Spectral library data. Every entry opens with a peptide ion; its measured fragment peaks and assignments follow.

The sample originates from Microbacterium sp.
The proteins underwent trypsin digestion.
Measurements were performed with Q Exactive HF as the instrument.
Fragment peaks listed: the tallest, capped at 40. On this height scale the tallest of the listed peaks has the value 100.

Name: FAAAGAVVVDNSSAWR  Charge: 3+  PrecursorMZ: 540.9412
934.437 | 18 = y8 / 835.370 | 41 = y7 / 720.344 | 26 = y6 / 606.293 | 6 / 588.317 | 9 = b7 / 520.265 | 6
519.268 | 9 = y4 / 489.246 | 22 = b6 / 432.236 | 9 = y3 / 418.211 | 7 = b5 / 361.193 | 7 / 342.177 | 6
299.171 | 8 = internal-AGAV / 290.149 | 6 = b3 / 219.113 | 27 = b2 / 200.103 | 10 = internal-AAG / 191.117 | 30 = a2 / 187.143 | 10
175.119 | 53 = y1 / 171.149 | 9 / 171.114 | 6 = internal-AV / 159.091 | 18 = W immonium / 147.112 | 5 / 143.081 | 6 = internal-AA
138.537 | 5 / 136.076 | 11 / 129.102 | 25 / 129.066 | 7 = internal-AG / 120.081 | 100 = F immonium
Conf.: 0.99

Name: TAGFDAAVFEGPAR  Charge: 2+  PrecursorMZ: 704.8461
1236.599 | 59 = y12 / 1179.573 | 21 = y11 / 1032.510 | 98 = y10 / 917.484 | 77 = y9 / 846.446 | 84 = y8 / 775.409 | 82 = y7
676.340 | 100 = y6 / 616.272 | 10 = b7-H2O / 545.234 | 12 = b6-H2O / 529.272 | 23 = y5 / 492.210 | 7 = b5 / 474.197 | 12 = b5-H2O
462.198 | 9 / 434.202 | 5 / 417.180 | 5 / 400.230 | 73 = y4 / 391.161 | 15 = internal-AGFD / 383.202 | 8 = y4-NH3
377.181 | 5 = b4 / 349.187 | 22 = a4 / 343.208 | 12 = y3 / 334.139 | 6 = internal-FDA / 326.181 | 6 = y3-NH3 / 320.123 | 27 = internal-GFD
279.097 | 9 / 275.139 | 5 / 263.101 | 9 = internal-FD / 258.109 | 9 = internal-DAA / 251.102 | 47 / 230.113 | 64 = b3
212.103 | 6 = b3-H2O / 205.097 | 13 = internal-GF / 177.102 | 27 = internal-GF-CO / 175.119 | 35 = y1 / 173.092 | 91 = b2 / 155.081 | 5 = b2-H2O
145.097 | 100 = a2 / 136.076 | 12 / 120.081 | 47 = F immonium / 101.071 | 14
Conf.: 0.99